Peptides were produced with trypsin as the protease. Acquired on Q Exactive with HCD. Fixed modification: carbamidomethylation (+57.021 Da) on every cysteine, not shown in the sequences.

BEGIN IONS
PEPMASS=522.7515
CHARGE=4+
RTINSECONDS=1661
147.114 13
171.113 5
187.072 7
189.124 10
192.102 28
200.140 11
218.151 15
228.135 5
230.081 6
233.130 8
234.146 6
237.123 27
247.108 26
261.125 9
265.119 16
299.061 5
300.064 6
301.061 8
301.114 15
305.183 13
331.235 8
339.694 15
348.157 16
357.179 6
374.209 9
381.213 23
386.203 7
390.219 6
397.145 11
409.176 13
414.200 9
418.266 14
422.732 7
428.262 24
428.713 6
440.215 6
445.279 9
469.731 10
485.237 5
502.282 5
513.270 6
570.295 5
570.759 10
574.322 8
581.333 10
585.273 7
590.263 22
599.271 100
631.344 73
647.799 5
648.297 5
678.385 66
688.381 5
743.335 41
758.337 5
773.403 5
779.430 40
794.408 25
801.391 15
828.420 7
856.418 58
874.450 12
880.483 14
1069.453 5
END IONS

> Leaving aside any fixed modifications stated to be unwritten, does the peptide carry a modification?
Yep: deamidation on N10.

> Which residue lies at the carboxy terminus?
That is lysine (K).

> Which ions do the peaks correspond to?
147.11 [y1+ +K]; 218.15 [y2+ +A]; 331.24 [y3+ +L]; 445.28 [y4+ +N]; 574.32 [y5+ +E]; 631.34 [y6+ +G]; 794.41 [y7+ +Y]; 200.14 [b2+ +KA]; 801.39 [b7+]; 469.73 [b8++ +H]; 570.76 [b10++ +SN[+0.9840]]; 599.27 [b11++ +G]; 647.80 [b12++ +P]; 590.26 [b11-H2O++]; 773.40 [a7+]; 301.11 [int. GEN]; 357.18 [int. ENL]; 397.15 [int. HSN[+0.9840]G]; 414.20 [int. GENL]; 648.30 [b12++ iso1]

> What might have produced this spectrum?
#1 KADCNLVHSN[+0.9840]GPYGENLAK | fairly confident

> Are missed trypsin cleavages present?
Total missed: 1 (after K1).

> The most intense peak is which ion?
The identity of the m/z 599.271 peak is b11++: the first 11 residues (KADCNLVHSNG), charge 2+.